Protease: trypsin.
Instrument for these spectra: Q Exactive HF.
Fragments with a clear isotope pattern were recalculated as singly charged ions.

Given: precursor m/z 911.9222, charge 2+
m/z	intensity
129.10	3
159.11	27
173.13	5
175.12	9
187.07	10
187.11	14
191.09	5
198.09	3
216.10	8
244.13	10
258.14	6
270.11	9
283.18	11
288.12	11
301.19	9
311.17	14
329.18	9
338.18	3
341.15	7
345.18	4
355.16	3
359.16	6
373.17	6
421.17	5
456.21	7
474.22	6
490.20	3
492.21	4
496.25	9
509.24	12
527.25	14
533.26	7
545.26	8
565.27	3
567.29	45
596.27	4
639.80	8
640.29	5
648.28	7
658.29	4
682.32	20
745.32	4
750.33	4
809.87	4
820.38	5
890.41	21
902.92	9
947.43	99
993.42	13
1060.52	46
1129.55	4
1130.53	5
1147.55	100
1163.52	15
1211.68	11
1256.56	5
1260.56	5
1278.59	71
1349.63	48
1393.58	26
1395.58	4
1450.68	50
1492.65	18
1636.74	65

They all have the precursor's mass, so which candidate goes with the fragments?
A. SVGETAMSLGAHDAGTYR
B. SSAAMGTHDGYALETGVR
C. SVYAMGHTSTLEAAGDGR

A, SVGETAMSLGAHDAGTYR.

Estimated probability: 0.99
Peaks accounted for: y1 = 175.12 | y2 = 338.18 | y4 = 496.25 | y5 = 567.29 | y6 = 682.32 | y8 = 890.41 | y9 = 947.43 | y10 = 1060.52 | y11 = 1147.55 | y12 = 1278.59 | y12^2+ = 639.80 | y13 = 1349.63 | y14 = 1450.68 | y16 = 1636.74 | b2 = 187.11 | b3 = 244.13 | b4 = 373.17 | b5 = 474.22 | b6 = 545.26 | b13 = 1256.56 | y11-18 = 1129.55 | y11-17 = 1130.53 | y16-18^2+ = 809.87 | b4-18 = 355.16 | b5-18 = 456.21 | b6-18 = 527.25 | b7-18 = 658.29 | b8-18 = 745.32 | a2 = 159.11 | a4 = 345.18 | prec-18^2+ = 902.92 | int GE = 187.07 | int SLG = 258.14 | int GET-18 = 270.11 | int GET = 288.12 | int SLGA = 329.18 | int GETA = 359.16